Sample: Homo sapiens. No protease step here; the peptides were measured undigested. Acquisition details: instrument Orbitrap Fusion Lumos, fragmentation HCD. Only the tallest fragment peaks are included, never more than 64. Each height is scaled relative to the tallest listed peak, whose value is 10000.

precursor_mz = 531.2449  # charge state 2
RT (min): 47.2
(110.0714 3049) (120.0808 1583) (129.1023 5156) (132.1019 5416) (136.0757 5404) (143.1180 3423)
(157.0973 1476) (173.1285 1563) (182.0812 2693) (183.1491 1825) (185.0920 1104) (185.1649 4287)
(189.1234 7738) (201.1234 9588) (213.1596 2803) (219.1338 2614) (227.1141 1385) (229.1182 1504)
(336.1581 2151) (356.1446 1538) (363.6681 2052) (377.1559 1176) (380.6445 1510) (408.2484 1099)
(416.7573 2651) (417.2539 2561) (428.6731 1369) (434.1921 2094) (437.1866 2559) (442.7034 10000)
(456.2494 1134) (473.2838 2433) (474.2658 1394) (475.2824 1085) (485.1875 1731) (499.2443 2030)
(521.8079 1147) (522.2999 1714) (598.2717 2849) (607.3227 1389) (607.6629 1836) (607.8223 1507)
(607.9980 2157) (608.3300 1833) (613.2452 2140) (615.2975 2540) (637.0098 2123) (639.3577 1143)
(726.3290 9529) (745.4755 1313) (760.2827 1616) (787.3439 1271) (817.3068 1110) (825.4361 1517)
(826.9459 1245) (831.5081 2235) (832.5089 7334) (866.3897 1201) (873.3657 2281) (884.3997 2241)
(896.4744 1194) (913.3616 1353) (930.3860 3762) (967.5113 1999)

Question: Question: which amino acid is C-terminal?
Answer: L/I = leucine or isoleucine.

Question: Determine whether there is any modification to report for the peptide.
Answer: Yes, report oxidation on M6.

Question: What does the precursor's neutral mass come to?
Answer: The m/z less the proton mass (1.00728), all multiplied by 2, is 1060.475 Da.

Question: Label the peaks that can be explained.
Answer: 132.1019 is y_1 +L, 356.1446 is b_3 +PEE, 485.1875 is b_4 +E, 613.2452 is b_5 +Q, 760.2827 is b_6 +M[+15.9949], 817.3068 is b_7 +G, 930.3860 is b_8 +L, 866.3897 is b_8-CH4SO, 913.3616 is b_8-NH3, 499.2443 is p-CH4SO++

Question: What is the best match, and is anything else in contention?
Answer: PEEEQM[+15.9949]GLL
Reliability: high

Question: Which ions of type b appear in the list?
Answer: b3, b4, b5, b6, b7 and b8.

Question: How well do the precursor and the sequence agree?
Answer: Calculated m/z: 531.2446; error: +0.5 ppm.

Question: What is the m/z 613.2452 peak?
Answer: The identity of the m/z 613.2452 peak is b_5: the first 5 residues (PEEEQ), charge 1+.